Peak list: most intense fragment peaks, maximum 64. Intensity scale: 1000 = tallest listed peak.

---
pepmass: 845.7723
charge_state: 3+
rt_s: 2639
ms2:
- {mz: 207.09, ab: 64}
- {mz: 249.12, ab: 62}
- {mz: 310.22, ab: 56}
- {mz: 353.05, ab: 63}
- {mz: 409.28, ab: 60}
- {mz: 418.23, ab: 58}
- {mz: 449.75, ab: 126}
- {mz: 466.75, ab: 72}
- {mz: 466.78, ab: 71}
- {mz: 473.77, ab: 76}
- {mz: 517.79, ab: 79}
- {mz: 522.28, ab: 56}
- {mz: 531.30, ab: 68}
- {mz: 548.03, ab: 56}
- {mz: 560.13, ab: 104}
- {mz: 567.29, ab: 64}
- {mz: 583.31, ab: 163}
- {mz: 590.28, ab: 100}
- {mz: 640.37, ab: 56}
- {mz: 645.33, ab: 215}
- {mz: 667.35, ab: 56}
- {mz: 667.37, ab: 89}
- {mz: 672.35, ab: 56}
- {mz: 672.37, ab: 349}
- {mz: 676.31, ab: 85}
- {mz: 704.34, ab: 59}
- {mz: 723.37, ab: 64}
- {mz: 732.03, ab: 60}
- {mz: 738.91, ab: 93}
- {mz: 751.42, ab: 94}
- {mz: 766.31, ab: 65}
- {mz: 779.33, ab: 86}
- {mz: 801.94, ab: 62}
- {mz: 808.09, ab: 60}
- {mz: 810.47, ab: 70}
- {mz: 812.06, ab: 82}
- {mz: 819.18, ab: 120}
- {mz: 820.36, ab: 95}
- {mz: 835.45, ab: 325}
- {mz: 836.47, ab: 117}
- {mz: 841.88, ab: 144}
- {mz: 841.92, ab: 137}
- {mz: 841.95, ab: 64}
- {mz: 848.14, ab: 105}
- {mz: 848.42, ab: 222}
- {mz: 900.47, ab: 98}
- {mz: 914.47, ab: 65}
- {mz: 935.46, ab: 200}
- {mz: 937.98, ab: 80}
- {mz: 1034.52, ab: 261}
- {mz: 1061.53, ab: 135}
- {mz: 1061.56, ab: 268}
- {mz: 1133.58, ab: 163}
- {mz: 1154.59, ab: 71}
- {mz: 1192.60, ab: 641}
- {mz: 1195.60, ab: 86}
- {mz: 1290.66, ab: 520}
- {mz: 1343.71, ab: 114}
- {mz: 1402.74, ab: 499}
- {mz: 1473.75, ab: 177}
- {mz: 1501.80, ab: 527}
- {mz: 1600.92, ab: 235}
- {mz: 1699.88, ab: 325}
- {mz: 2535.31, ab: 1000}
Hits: {"[Carbamidomethyl]-GHKIENVPEMPLVVSDSAEAVEK": "15%", "GH[Carbamidomethyl]KIENVPEMPLVVSDSAEAVEK": "10%", "GHK[Carbamidomethyl]IENVPEMPLVVSDSAEAVEK": "10%"}
The fragments leave the site open.
Neutral mass: 2534.295 Da
Peak annotations, taking the likeliest candidate: p at 2535.31 | b10 at 1192.60 | b13 at 1501.80 | b12 at 1402.74 | b7 at 835.45 | y10 at 1034.52 | y8 at 848.42 | b11++ at 645.33 | y11 at 1133.58 | y16-H2O++ at 841.92 | b9 at 1061.53 | y13 at 1343.71 | y17++ at 900.47 | b8++ at 466.75 | b8-H2O at 914.47 | y11++ at 567.29 | PLVV internal at 409.28 | b7++ at 418.23 | b9-H2O++ at 522.28 | PEMPLV internal at 667.35 | y13++ at 672.35

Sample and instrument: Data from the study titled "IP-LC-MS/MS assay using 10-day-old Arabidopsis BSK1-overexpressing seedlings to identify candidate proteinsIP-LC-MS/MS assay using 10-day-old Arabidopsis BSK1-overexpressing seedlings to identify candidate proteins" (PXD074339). Sampled organism(s): Arabidopsis thaliana. Experimental condition: material: seedlings; time: 10 days; extract: anti-GFP immunoprecipitation. Protease used: trypsin. Instrument = timsTOF Pro; fragmentation = CID.